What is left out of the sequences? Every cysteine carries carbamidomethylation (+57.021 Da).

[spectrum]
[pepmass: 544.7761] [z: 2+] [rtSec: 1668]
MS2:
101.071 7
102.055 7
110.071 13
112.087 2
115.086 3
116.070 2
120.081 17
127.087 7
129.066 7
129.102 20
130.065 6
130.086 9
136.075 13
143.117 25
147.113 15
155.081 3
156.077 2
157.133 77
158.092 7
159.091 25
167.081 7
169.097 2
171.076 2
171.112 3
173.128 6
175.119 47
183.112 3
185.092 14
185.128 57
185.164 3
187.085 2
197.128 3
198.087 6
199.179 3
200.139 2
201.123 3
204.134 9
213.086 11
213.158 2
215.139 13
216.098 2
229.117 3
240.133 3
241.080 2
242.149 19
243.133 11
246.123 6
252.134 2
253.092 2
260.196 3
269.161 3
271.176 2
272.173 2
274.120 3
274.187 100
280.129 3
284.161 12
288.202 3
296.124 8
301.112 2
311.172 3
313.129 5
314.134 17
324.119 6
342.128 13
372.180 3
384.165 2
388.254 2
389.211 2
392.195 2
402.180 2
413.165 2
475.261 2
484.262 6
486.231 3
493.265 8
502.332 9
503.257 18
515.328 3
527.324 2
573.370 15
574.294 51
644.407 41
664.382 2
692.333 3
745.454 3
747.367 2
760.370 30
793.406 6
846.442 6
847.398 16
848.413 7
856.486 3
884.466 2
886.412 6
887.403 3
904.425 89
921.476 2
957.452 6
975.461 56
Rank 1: IAGSWANDVR (prob. 0.99)
Modifications: none
Elemental formula: C47H73N15O15
Error: -3.1 ppm
Taxon: Homo sapiens
Measured neutral mass: 1087.538 Da
Residues whose order the peaks leave open: none
Ions assigned: [(175.119, "y(1)"), (274.187, "y(2)"), (389.211, "y(3)"), (503.257, "y(4)"), (574.294, "y(5)"), (760.370, "y(6)"), (847.398, "y(7)"), (904.425, "y(8)"), (975.461, "y(9)"), (185.128, "b(2)"), (242.149, "b(3)"), (158.092, "y(1)-NH3"), (486.231, "y(4)-NH3"), (372.180, "y(6)-NH3 2+"), (886.412, "y(8)-H2O"), (887.403, "y(8)-NH3"), (957.452, "y(9)-H2O"), (311.172, "b(4)-H2O"), (157.133, "a(2)"), (101.071, "internal AG-CO"), (129.066, "internal AG"), (198.087, "internal AGS-H2O"), (216.098, "internal AGS"), (246.123, "internal SW-CO"), (274.120, "internal SW"), (301.112, "internal AND"), (112.087, "imm. R-NH3"), (159.091, "imm. W")]

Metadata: The sample was prepared from Homo sapiens. Recorded for this sample: run type: fraction series; strain: MHCC97H; material: cells; health: hepatocellular carcinoma; method: Q Exactive, data-dependent LC-MS/MS. Frag. method: HCD.